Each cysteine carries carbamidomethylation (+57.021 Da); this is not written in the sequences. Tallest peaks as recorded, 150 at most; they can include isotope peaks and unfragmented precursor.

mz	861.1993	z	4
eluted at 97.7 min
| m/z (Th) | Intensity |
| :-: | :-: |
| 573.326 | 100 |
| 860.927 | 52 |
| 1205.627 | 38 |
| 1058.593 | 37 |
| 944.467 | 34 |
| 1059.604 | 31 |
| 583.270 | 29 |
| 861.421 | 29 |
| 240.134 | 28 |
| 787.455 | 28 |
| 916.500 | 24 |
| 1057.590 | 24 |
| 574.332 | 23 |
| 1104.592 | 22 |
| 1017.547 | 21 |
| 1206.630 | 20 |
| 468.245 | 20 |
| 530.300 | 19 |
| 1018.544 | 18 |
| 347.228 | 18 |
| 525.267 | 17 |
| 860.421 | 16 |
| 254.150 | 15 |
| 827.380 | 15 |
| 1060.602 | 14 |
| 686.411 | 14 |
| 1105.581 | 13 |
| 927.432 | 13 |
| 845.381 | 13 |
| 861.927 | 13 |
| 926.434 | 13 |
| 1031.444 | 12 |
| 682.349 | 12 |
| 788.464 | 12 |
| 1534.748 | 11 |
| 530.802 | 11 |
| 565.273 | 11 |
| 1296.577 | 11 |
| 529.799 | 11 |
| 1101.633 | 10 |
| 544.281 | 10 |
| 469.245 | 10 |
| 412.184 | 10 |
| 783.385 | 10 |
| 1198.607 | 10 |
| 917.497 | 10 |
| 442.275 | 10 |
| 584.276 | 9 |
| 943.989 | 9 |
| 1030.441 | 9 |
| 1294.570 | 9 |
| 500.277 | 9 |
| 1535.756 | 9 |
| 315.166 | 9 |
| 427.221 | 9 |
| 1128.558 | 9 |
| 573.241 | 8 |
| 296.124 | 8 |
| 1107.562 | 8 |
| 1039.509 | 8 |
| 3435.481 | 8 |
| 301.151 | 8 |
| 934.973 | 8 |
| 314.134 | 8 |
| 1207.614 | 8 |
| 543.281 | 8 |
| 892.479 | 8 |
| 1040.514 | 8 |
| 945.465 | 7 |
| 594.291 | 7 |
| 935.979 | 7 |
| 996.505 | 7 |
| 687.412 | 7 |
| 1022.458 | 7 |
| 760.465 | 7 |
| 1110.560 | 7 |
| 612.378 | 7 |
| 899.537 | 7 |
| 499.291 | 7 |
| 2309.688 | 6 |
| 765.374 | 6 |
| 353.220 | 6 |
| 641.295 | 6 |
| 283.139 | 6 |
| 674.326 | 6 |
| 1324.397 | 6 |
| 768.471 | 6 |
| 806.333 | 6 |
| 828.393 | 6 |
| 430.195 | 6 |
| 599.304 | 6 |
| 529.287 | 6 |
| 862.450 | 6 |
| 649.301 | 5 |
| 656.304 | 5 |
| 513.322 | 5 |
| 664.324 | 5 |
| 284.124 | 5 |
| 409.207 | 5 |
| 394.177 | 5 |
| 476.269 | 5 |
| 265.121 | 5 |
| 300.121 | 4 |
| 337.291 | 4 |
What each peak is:
347.228 y_3
476.269 y_4
573.326 y_5
686.411 y_6
787.455 y_7
916.500 y_8
1017.547 y_9
1104.592 y_10
1205.627 y_11
1534.748 y_14
943.989 y_18++
430.195 b_4
543.281 b_5
674.326 b_6
845.381 b_8
944.467 b_9
1128.558 b_11
500.277 y_9-H2O++
544.281 y_10-NH3++
934.973 y_18-H2O++
1105.581 y_21-NH3++
284.124 b_3-H2O
412.184 b_4-H2O
525.267 b_5-H2O
656.304 b_6-H2O
827.380 b_8-H2O
926.434 b_9-H2O
927.432 b_9-NH3
1039.509 b_10-H2O
1110.560 b_11-H2O
240.134 internal PAA
283.139 internal ATQ-H2O
296.124 internal PES-H2O
301.151 internal ATQ
314.134 internal PES
315.166 internal SLN
353.220 internal LPAA
427.221 internal LPES
468.245 internal PAALD
583.270 internal PAALDD
469.245 internal PAALD isotope
574.332 y_5 isotope
584.276 internal PAALDD isotope
687.412 y_6 isotope
788.464 y_7 isotope
917.497 y_8 isotope
945.465 b_9 isotope
1018.544 y_9 isotope
1040.514 b_10-H2O isotope
1206.630 y_11 isotope
1535.756 y_14 isotope
Leading candidate: EATQLMNGVLASLNLPAALDDVTSTETLPESLK 0.99
Precursor mass error: +2.5 ppm
Cleavages seen: 17 of 32
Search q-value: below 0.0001
Precursor neutral mass: 3440.768 Da

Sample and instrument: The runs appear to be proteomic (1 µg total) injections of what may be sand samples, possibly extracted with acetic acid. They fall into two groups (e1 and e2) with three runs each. Protease for the digest: trypsin. Fragmentation was carried out by HCD.